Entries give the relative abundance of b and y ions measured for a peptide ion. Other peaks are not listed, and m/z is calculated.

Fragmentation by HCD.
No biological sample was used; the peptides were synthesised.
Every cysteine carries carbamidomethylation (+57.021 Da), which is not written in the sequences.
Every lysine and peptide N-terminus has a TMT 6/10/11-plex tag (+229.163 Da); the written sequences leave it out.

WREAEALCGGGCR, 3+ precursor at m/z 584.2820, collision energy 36
175.119	519	y1
225.100	20	y4++
286.679	140	b2++
333.626	120	y6++
335.150	20	y2
351.200	110	b3++
386.719	70	b4++
392.171	60	y3
416.250	60	b1
449.193	160	y4
451.240	539	b5++
486.759	410	b6++
506.214	729	y5
543.301	370	b7++
623.316	170	b8++
651.827	150	b9++
666.245	999	y6
680.337	270	b10++
708.848	310	b11++
772.430	20	b4
779.329	360	y7
850.366	350	y8
901.473	150	b5
972.510	180	b6
979.408	60	y9
1050.446	140	y10
1085.594	100	b7
1179.488	90	y11

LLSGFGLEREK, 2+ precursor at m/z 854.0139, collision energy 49
343.254	999	b1
376.276	370	y1
456.338	320	b2
505.318	160	y2
543.370	160	b3
600.392	160	b4
661.419	110	y3
747.460	60	b5
804.482	120	b6
917.566	30	b7
960.568	20	y6
1046.608	30	b8
1251.689	20	y9

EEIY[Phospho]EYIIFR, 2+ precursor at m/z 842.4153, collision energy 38
175.119	999	y1
322.187	410	y2
359.213	639	b1
435.271	490	y3
488.255	689	b2
548.355	120	y4
601.339	430	b3
711.419	300	y5
840.461	90	y6
844.369	230	b4
973.412	769	b5
1083.491	100	y7
1136.475	659	b6
1196.575	210	y8
1249.559	310	b7
1509.712	200	b9

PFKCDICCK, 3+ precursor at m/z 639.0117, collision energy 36
376.276	294	y1
416.278	94	b3++
474.291	47	b2
496.294	35	b4++
536.306	141	y2
553.807	999	b5++
610.349	153	b6++
690.364	71	b7++
696.337	235	y3
721.372	82	y7++
770.380	24	b8++
794.906	47	y8++
809.421	411	y4
924.448	59	y5
1084.479	106	y6
1106.607	106	b5
1379.722	24	b7

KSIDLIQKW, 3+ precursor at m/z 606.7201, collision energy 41
205.097	10	y1
294.218	30	b1++
337.734	100	b2++
394.276	40	b3++
451.789	999	b4++
508.331	190	b5++
562.355	170	y2
564.873	90	b6++
587.428	50	b1
628.903	60	b7++
674.460	30	b2
690.414	170	y3
787.544	20	b3
803.498	70	y4
902.571	240	b4
916.582	90	y5
1015.655	80	b5
1031.609	40	y6
1128.739	50	b6
1144.693	10	y7
1231.725	20	y8
1256.798	30	b7

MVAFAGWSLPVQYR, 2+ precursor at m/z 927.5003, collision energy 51
175.119	330	y1
338.182	60	y2
361.211	999	b1
460.279	539	b2
466.241	30	y3
531.316	490	b3
565.309	10	y4
662.362	60	y5
678.385	280	b4
749.422	150	b5
775.446	10	y6
806.443	150	b6
992.523	10	b7

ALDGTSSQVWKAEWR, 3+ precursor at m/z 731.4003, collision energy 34
175.119	315	y1
301.207	298	b1
361.198	999	y2
414.291	158	b2
459.772	35	y5++
490.241	35	y3
529.318	596	b3
552.811	88	y6++
561.278	105	y4
586.340	70	b4
602.345	53	y7++
666.375	35	y8++
687.387	123	b5
709.891	53	y9++
753.407	53	y10++
774.419	105	b6
803.931	18	y11++
816.461	140	b11++
832.441	491	y12++
851.980	105	b12++
889.955	105	y13++
916.501	386	b13++
918.536	35	y5
946.497	105	y14++
989.510	88	b8
1009.541	105	b14++
1088.578	70	b9
1104.615	88	y6
1203.684	35	y7

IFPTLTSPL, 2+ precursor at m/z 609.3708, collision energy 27
229.155	999	y2
316.187	130	y3
343.254	20	b1
490.323	70	b2
688.423	80	b4
801.507	110	b5
902.555	140	b6
989.587	430	b7

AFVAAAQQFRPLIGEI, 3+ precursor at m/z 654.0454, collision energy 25
132.102	270	y1
261.145	40	y2
318.166	170	y3
431.250	80	y4
547.344	50	b3
618.381	180	b4
641.387	110	y6
660.375	559	b10++
689.418	340	b5
760.456	170	b6
765.443	450	b12++
797.488	90	y7
821.985	999	b13++
850.496	480	b14++
888.514	50	b7
915.017	729	b15++
944.556	140	y8
1072.615	90	y9

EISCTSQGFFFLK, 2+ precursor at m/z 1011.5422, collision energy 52
359.213	999	b1
376.276	160	y1
472.297	230	b2
489.360	50	y2
559.329	160	b3
636.428	20	y3
719.360	70	b4
820.407	30	b5
907.439	20	b6
1035.498	10	b7
1092.519	10	b8